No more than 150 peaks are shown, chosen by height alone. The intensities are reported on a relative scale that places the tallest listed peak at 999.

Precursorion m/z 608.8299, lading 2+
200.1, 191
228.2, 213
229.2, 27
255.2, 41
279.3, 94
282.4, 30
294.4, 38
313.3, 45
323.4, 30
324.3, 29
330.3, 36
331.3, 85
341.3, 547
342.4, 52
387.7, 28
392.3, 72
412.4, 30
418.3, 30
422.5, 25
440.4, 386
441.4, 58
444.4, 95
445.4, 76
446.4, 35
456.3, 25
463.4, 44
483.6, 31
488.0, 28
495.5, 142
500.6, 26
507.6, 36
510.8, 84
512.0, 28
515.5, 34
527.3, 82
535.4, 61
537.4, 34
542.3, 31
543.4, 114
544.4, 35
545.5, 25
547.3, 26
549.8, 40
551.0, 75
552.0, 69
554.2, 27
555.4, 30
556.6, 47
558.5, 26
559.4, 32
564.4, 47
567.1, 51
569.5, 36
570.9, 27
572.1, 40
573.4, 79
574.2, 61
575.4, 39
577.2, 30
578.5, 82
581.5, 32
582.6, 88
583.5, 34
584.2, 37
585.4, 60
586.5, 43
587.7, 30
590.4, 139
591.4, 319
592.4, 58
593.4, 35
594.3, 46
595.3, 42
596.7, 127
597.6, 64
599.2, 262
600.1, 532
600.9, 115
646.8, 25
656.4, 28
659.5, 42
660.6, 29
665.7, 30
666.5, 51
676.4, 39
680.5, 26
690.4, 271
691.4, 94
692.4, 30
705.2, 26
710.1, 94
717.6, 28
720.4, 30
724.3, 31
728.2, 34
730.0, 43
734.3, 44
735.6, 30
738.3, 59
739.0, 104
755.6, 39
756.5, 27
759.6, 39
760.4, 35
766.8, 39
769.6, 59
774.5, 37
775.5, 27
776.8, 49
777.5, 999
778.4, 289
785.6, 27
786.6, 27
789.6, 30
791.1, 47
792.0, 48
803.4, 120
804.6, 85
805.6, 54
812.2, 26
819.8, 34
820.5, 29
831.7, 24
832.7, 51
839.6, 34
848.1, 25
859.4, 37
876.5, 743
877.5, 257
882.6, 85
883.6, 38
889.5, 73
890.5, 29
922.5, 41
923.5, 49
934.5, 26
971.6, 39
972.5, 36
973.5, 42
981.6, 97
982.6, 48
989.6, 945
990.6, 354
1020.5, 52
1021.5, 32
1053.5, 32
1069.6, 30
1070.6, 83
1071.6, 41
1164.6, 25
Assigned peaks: 690.4 y6; 777.5 y7; 876.5 y8; 989.6 y9; 495.5 y9^2; 228.2 b2; 341.3 b3; 440.4 b4; 527.3 b5; 1070.6 b10; 444.4 y4-17; 279.3 y5-18^2; 859.4 y8-17; 1053.5 b10-17; 200.1 a2; 313.3 a3; 412.4 a4; 600.1 parent-18^2; 441.4 b4 M+1; 691.4 y6 M+1; 778.4 y7 M+1; 877.5 y8 M+1; 990.6 y9 M+1; 1071.6 b10 M+1
Hits:
1) NILVSDNNTVK	very strong
Monoisotopic mass: 1215.6459 Da | Error: -0.5 ppm | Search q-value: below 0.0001 | Precursor neutral mass: 1215.645 Da | Stretches of unproven order: N1-I2, D6-V10

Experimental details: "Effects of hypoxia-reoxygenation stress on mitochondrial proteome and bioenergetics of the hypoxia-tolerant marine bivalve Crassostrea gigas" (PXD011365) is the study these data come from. This one is from Magallana gigas. Conditions of this sample: material: gill mitochondria; extract: phosphoprotein-enriched mitochondrial proteins. Peptides were generated by digestion with trypsin. MS2 resolution: low (0.5 m/z tolerance).